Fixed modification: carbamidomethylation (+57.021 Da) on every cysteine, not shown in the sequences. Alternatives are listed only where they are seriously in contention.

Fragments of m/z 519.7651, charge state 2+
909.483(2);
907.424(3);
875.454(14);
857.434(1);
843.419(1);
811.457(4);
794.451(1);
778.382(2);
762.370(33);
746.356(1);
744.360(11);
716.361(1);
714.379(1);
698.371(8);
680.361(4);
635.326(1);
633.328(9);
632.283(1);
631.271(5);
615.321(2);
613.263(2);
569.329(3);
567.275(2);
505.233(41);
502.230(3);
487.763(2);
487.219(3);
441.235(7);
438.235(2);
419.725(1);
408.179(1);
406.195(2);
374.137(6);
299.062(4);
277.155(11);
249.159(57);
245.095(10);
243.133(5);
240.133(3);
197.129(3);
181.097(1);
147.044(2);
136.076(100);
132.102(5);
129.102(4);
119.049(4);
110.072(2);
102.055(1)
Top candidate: YLEKPM(+15.99)EI (confidence 99%)
Mods: oxidation on M6; Chemical formula: C47H75N9O15S; Theoretical neutral mass: 1037.5103 Da; Precursor mass error: +5.1 ppm; Explained intensity: 88%; Backbone bonds with an ion: 7 of 7; Measured neutral mass: 1037.516 Da
Peak labels:
- Y immonium, 136.076
- a2, 249.159
- y4, 505.233
- y6, 762.370
- y7, 875.454
- b2, 277.155
- y6-H2O, 744.360
- internal-PM(+15.99), 245.095
- y5, 633.328
- y6-CH4SO, 698.371
- y4-CH4SO, 441.235
- internal-PM(+15.99)E, 374.137
- y1, 132.102
- y2-H2O, 243.133
- y7-CH4SO, 811.457
- b7, 907.424
- y5-CH4SO, 569.329
- y4-H2O, 487.219
- internal-EKPM(+15.99), 502.230
- y7++, 438.235
- b6, 778.382
- y5-H2O, 615.321
- precursor-CH4SO++, 487.763
- b3, 406.195
- b7-CH4SO, 843.419
- y3, 408.179
- E immonium, 102.055
- b6-CH4SO, 714.379

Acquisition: This sample is of Homo sapiens origin. Experimental condition: strain: HCC1937; material: cells; extract: HLA class I bound peptides (immunoprecipitation); method: Q Exactive. Which fragmentation method? HCD.